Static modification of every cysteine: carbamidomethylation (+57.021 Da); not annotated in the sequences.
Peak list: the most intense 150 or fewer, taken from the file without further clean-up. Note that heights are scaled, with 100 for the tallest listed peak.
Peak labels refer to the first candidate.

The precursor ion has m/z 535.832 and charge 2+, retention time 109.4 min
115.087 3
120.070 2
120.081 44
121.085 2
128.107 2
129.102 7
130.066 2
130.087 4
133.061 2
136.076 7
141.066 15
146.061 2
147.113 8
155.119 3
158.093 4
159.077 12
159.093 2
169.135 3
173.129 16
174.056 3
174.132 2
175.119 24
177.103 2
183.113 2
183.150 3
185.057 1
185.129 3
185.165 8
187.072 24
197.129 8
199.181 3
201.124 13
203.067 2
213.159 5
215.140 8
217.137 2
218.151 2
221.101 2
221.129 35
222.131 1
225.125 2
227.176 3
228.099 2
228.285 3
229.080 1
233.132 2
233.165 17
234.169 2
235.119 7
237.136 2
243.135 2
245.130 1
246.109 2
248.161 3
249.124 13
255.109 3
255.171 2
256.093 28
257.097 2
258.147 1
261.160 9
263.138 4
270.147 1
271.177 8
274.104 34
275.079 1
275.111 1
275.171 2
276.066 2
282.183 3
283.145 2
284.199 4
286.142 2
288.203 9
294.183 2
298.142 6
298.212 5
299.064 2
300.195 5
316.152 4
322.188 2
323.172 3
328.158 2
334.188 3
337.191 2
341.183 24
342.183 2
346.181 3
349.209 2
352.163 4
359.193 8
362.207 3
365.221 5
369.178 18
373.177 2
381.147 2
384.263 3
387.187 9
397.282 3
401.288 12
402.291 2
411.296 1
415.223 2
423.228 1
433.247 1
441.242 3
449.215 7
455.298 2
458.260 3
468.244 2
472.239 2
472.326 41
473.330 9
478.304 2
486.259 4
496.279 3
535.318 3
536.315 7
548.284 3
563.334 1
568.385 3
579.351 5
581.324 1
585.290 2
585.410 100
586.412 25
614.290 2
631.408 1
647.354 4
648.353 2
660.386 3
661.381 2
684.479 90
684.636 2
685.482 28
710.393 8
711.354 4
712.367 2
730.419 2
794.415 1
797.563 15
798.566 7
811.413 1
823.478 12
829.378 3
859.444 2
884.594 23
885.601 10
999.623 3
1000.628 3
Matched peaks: 158.093 is y1-17 | 159.077 is a2 | 173.129 is internal-SL-28 | 174.132 is internal-SL-28 13C | 175.119 is y1 | 183.113 is internal-SL-18 | 185.057 is internal-DS-18 | 185.129 is internal-LA | 185.165 is internal-LV-28 | 187.072 is b2 | 199.181 is internal-LL-28 | 201.124 is internal-SL | 203.067 is internal-DS | 213.159 is internal-LV | 227.176 is internal-LL | 246.109 is a3 | 256.093 is b3-18 | 257.097 is b3-18 13C | 271.177 is y2-17 | 274.104 is b3 | 282.183 is internal-SLV-18 | 284.199 is internal-VLA | 288.203 is y2 | 298.142 is internal-DSL-18 | 298.212 is internal-LAL | 300.195 is internal-SLV | 316.152 is internal-DSL | 359.193 is a4 | 369.178 is b4-18 | 384.263 is y3-17 | 387.187 is b4 | 397.282 is internal-LVLA | 401.288 is y3 | 402.291 is y3 13C | 411.296 is internal-LALL | 455.298 is y4-17 | 458.260 is a5 | 468.244 is b5-18 | 472.326 is y4 | 473.330 is y4 13C | 486.259 is b5 | 568.385 is y5-17 | 585.410 is y5 | 586.412 is y5 13C | 684.479 is y6 | 685.482 is y6 13C | 797.563 is y7 | 798.566 is y7 13C | 884.594 is y8 | 885.601 is y8 13C | 999.623 is y9 | 1000.628 is y9 13C
Suggested sequence: ADSLVLALLR
Estimated probability: 99%
Modified residues: none | Bond coverage: 9 of 9 | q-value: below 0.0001 | Measured neutral mass: 1069.649 Da
Another precursor seems to contribute: TFLMTLFAK (2+, m/z 536.30): 147.113 is y1 | 218.151 is y2 | 249.124 is b2 | 362.207 is b3 | 365.221 is y3 | 478.304 is y4 | 579.351 is y5 | 710.393 is y6 | 823.478 is y7

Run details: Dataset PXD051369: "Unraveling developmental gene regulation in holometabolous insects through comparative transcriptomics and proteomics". The specimen is from Bombyx mori. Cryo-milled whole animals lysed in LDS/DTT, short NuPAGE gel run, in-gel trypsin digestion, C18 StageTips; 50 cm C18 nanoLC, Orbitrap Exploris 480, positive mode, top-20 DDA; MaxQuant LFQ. The sample: material: whole animal; time: pupa, day 3 post-pupation; stage: pupa. The protease here was trypsin. MS2 spectra: HCD, acquired on Orbitrap Exploris 480.